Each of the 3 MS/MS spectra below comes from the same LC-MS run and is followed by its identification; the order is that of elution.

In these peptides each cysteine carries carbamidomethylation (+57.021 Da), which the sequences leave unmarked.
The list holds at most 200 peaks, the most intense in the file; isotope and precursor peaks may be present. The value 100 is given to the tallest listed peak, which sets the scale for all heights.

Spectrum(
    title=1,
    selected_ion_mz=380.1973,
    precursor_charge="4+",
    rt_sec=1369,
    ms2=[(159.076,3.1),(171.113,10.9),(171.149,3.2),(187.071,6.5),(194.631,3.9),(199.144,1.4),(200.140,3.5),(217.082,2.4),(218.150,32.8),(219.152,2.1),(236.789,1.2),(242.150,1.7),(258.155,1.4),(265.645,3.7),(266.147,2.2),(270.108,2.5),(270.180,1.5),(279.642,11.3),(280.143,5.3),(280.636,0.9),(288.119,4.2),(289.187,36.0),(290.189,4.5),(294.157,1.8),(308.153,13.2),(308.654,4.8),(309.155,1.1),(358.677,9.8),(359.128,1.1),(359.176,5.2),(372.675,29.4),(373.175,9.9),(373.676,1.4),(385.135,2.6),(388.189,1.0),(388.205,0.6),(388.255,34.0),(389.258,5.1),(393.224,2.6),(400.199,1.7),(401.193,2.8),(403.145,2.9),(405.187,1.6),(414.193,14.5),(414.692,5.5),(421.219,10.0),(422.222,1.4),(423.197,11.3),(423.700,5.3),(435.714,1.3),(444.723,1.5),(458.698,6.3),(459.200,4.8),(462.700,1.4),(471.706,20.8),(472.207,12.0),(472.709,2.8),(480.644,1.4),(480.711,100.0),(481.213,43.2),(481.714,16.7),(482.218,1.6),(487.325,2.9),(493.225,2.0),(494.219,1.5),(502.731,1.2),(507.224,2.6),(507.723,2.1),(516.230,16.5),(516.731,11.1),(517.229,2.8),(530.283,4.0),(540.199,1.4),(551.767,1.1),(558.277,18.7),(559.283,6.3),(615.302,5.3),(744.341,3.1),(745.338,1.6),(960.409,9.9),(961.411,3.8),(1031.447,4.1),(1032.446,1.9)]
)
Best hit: RTYHGETDAVVAAK - very high, 99%
Intensity explained: 91%
Assignments: 218.150 y2; 289.187 y3; 388.255 y4; 194.631 y4^2; 487.325 y5; 258.155 b2; 421.219 b3; 558.277 b4; 279.642 b4^2; 615.302 b5; 308.153 b5^2; 744.341 b6; 372.675 b6^2; 423.197 b7^2; 960.409 b8; 480.711 b8^2; 1031.447 b9; 516.230 b9^2; 200.140 y2-H2O; 414.193 b7-H2O^2; 471.706 b8-H2O^2; 507.224 b9-H2O^2; 393.224 a3; 530.283 a4; 159.076 int(GE-CO); 171.113 int(AV); 171.149 int(VV-CO); 187.071 int(GE); 199.144 int(VV); 217.082 int(TD); 242.150 int(VAA); 270.108 int(GET-H2O); 270.180 int(AVV); 288.119 int(GET); 403.145 int(GETD); 459.200 int(TYHG); 219.152 y2 M+1; 280.143 b4^2 M+1; 290.189 y3 M+1; 308.654 b5^2 M+1; 309.155 b5^2 M+2; 373.175 b6^2 M+1; 373.676 b6^2 M+2; 389.258 y4 M+1; 414.692 b7-H2O^2 M+1; 422.222 b3 M+1; 423.700 b7^2 M+1; 472.207 b8-H2O^2 M+1; 472.709 b8-H2O^2 M+2; 481.213 b8^2 M+1; 481.714 b8^2 M+2; 482.218 b8^2 M+3; 507.723 b9-H2O^2 M+1; 516.731 b9^2 M+1; 517.229 b9^2 M+2; 559.283 b4 M+1; 961.411 b8 M+1; 1032.446 b9 M+1

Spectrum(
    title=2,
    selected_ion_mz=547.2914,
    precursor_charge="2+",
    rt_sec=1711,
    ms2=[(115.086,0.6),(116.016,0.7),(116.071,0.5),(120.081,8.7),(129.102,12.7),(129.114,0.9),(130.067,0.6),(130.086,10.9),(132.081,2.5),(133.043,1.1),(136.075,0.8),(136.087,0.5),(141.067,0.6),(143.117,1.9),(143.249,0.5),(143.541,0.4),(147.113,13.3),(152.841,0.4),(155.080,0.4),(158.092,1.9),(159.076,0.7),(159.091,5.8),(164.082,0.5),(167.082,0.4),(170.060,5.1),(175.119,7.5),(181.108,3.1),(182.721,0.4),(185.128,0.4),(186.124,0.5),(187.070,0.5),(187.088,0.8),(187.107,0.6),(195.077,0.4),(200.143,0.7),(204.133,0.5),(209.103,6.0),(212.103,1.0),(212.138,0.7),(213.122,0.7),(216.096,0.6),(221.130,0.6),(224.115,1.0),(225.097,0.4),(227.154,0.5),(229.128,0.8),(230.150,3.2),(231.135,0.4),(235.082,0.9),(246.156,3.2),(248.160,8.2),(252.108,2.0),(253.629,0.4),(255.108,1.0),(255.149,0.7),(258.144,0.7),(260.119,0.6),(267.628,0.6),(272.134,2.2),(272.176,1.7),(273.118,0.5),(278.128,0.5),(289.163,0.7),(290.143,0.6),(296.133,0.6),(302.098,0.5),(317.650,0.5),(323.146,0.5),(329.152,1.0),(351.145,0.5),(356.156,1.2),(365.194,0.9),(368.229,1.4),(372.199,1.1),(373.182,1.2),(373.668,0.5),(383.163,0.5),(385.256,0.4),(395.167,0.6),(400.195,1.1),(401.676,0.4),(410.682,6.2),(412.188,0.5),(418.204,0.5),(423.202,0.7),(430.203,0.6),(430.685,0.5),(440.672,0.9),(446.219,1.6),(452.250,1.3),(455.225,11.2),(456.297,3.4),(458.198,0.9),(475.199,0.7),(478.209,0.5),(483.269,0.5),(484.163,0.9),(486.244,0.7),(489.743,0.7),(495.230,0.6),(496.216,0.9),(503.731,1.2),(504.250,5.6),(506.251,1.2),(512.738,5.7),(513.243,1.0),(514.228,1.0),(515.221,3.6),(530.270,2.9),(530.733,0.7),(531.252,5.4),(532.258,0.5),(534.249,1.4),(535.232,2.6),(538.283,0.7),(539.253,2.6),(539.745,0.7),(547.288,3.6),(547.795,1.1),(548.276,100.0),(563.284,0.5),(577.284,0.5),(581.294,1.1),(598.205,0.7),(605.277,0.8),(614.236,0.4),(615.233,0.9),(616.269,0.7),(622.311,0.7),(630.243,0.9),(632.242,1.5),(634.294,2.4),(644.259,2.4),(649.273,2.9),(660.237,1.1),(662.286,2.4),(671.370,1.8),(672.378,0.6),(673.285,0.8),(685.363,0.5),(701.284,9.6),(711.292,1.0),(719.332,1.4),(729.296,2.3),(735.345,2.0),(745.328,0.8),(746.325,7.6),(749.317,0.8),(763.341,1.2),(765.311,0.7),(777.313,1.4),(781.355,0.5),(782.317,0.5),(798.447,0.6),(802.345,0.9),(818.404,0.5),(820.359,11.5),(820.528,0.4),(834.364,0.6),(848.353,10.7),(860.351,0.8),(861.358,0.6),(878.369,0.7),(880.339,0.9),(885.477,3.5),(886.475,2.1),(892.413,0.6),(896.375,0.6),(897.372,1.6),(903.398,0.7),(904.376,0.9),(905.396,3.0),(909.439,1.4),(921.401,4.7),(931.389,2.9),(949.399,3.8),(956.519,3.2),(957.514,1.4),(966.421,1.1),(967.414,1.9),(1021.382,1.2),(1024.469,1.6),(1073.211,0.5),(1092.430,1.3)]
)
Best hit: HASINDAPIR - high, 90%
Intensity explained: 10%
Assignments: 175.119 y1; 385.256 y3; 456.297 y4; 685.363 y6; 798.447 y7; 885.477 y8; 956.519 y9; 209.103 b2; 296.133 b3; 158.092 y1-NH3; 368.229 y3-NH3; 278.128 b3-H2O; 181.108 a2; 538.283 precursor-H2O^2; 547.288 precursor^2; 129.114 imm. R; 547.795 precursor^2 M+1; 886.475 y8 M+1; 957.514 y9 M+1
Further peaks fit a co-eluting peptide: WINHACDPNCEAR, 3+, precursor 548.23. Ions: 246.156 y2; 535.232 y4; 622.311 b5; 649.273 y5; 746.325 y6; 897.372 b7; 1021.382 y8

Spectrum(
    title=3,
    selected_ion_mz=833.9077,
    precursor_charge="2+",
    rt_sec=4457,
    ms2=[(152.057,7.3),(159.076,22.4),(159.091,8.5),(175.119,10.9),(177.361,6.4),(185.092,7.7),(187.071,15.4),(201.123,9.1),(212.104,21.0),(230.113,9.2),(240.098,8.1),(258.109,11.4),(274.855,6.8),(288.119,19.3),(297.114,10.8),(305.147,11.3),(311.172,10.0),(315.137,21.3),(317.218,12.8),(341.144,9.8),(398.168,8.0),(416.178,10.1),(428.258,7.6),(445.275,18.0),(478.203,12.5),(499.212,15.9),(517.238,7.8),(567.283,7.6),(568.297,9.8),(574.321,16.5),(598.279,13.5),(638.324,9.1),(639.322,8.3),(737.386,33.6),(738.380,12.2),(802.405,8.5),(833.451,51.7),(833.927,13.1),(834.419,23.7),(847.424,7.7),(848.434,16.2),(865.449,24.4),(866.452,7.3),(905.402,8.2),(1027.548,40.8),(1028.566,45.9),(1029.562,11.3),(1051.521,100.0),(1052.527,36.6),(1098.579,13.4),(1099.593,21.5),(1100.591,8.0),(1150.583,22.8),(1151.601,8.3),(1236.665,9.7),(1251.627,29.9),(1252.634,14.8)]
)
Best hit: TGEQTVWQYEQGLK - very high, 99%
Intensity explained: 53%
Assignments: 317.218 y3; 445.275 y4; 574.321 y5; 737.386 y6; 865.449 y7; 1051.521 y8; 1150.583 y9; 1251.627 y10; 159.076 b2; 288.119 b3; 416.178 b4; 847.424 y7-H2O; 567.283 y9-NH3^2; 398.168 b4-H2O; 499.212 b5-H2O; 598.279 b6-H2O; 187.071 int(GE); 201.123 int(TV); 212.104 int(QT-H2O); 230.113 int(QT); 240.098 int(EQ-H2O); 258.109 int(EQ); 159.091 imm. W; 866.452 y7 M+1; 1052.527 y8 M+1; 1252.634 y10 M+1

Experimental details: This sample is of Cupriavidus metallidurans CH34 origin. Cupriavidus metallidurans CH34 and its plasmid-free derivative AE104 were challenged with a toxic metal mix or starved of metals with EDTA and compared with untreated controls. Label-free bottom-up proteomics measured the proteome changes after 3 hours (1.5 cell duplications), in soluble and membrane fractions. The sample: medium: Tris-buffered mineral salt medium with sodium gluconate. Digestion was done with trypsin. Instrument: Orbitrap Exploris 480 (fragmentation by HCD).